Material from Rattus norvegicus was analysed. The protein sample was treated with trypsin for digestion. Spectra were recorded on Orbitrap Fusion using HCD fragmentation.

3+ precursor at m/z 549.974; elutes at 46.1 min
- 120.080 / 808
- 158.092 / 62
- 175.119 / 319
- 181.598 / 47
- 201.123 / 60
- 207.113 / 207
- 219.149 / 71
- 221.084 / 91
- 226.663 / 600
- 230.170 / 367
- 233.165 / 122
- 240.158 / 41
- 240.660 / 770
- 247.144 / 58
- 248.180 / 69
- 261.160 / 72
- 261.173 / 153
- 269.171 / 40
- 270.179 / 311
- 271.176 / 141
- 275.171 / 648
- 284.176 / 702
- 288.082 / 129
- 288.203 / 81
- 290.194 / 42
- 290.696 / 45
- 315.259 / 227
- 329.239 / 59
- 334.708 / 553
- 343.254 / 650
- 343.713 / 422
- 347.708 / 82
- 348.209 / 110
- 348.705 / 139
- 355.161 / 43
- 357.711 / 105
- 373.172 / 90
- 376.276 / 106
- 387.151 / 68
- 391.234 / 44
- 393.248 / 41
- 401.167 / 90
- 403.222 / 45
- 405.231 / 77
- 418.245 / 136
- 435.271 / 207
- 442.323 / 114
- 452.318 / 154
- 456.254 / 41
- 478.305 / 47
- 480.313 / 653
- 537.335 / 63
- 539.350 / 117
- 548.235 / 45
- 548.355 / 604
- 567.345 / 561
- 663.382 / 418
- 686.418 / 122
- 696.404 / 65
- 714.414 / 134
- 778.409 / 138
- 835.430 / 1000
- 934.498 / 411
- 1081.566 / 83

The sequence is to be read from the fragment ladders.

Precursor m/z = 549.974, charge = 3+, neutral mass = 1646.900 Da.

The y ladder begins at 19.018 (water plus a proton) and is read from the C-terminus:
y1 175.119: +156.101 = R
y2 288.203: +113.084 = L/I
y3 435.271: +147.068 = F
y4 548.355: +113.084 = L/I
y5 663.382: +115.027 = D
y6 778.409: +115.027 = D
y7 835.430: +57.021 = G
y8 934.498: +99.068 = V
y9 1081.566: +147.068 = F
Gap between the last y ion and the whole peptide (MH+): 566.34 = unidentified residues

With a proton (1.007) as the starting point, the b ladder from the N-terminus reads:
b1 343.254: +342.247 = L/I with the terminal +229.16
b2 480.313: +137.059 = H
b3 567.345: +87.032 = S
b4 714.414: +147.069 = F

The spectrum is assigned to [TMT6plex]-LHSFVGDDIFLR, calculated mass 1646.898 Da. The mass differences alone cannot distinguish L from I.

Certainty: 99%
Peak labels:
835.430: y7
120.080: imm F
240.660: b2²⁺
284.176: b3²⁺
480.313: b2
343.254: b1
275.171: b3-H2O²⁺
548.355: y4
567.345: b3
663.382: y5
934.498: y8
230.170: tag ion
175.119: y1
315.259: a1
435.271: y3
452.318: a2
271.176: y2-NH3
348.705: b4-H2O²⁺
778.409: y6
418.245: y3-NH3
714.414: b4
288.082: int GDD
233.165: int IF-CO
686.418: a4
539.350: a3
357.711: b4²⁺
401.167: int GDDI
1081.566: y9
288.203: y2
261.160: int IF
219.149: int FV-CO
387.151: int VGDD
696.404: b4-H2O
158.092: y1-NH3
247.144: int FV